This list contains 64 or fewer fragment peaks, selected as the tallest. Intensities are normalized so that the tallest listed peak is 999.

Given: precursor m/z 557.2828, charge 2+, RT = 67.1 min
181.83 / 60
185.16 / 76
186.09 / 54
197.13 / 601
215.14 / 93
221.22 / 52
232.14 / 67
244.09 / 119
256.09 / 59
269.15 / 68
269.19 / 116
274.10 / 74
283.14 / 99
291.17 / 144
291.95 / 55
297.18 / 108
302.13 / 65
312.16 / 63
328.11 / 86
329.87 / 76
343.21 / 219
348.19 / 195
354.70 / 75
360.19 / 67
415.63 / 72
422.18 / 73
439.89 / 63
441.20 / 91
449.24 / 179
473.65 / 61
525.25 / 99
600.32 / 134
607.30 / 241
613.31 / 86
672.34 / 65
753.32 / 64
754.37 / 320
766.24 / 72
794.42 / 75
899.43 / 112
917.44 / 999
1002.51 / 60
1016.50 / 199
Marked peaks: 291.17: y3 +SGK, 348.19: y4 +G, 449.24: y5 +T, 607.30: y7 +GT, 754.37: y8 +F, 917.44: y9 +Y, 1016.50: y10 +V, 197.13: b2 +PV, 360.19: b3 +Y, 899.43: y9-18
Suggested sequence: PVYFGTTGSGK
Match confidence: 99%
Could also be: nothing close
Calculated monoisotopic mass: 1112.5502 Da
From protein: Molybdopterin molybdenumtransferase (moeA, Q8KCT1)
Species: Chlorobaculum tepidum
Precursor neutral mass: 1112.551 Da

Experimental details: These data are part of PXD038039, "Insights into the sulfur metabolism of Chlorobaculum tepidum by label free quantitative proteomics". The sample originates from Chlorobaculum tepidum TLS. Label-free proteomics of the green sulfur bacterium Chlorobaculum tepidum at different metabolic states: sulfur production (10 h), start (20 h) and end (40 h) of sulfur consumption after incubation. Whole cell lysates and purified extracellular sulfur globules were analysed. The sample: material: whole cell lysate; time: 40 hours post incubation. Enzyme: trypsin. MS/MS fragmentation: HCD.